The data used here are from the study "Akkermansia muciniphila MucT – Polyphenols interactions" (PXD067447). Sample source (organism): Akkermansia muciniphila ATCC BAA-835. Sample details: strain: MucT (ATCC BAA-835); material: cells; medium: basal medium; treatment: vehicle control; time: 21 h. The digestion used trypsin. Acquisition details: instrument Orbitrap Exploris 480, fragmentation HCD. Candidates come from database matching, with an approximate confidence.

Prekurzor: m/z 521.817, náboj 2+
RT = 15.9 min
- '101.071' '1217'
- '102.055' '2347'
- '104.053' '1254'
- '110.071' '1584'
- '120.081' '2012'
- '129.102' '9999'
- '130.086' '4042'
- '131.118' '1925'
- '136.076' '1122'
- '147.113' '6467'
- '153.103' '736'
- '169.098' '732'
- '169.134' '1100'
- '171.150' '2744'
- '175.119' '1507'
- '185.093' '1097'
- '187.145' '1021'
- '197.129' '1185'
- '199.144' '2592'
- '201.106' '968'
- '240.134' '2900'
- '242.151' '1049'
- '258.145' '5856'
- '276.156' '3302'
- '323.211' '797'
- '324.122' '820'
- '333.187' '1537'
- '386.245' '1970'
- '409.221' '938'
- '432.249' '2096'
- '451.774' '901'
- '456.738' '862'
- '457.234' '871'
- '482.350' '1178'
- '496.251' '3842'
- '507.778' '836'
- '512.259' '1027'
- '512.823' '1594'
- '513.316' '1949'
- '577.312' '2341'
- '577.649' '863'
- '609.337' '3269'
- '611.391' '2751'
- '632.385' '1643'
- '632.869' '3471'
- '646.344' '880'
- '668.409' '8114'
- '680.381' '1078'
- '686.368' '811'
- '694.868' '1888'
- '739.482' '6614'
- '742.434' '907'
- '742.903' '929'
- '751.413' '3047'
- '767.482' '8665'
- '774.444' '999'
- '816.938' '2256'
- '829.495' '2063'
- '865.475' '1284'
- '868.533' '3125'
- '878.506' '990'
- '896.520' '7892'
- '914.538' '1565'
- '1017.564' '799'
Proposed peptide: RIVIEGVEK
ID confidence: 99%
Also possible: -
Modifications: none
Chemical formula: C46H83N13O14
Calculated mass: 1041.6182 Da
Intensity explained: 50%
Bonds covered: 5 of 8
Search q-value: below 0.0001
Source protein: UDP-N-acetylglucosamine 1-carboxyvinyltransferase (murA, B2UNJ3)
Stretches of unproven order: R1-I4
Assignments: 102.055 -> E immonium, 129.102 -> y1-H2O, 130.086 -> y1-NH3, 147.113 -> y1, 258.145 -> y2-H2O, 276.156 -> y2, 432.249 -> y4, 482.350 -> b4, 611.391 -> b5, 668.409 -> b6, 739.482 -> a7, 767.482 -> b7, 868.533 -> a8, 878.506 -> b8-H2O, 896.520 -> b8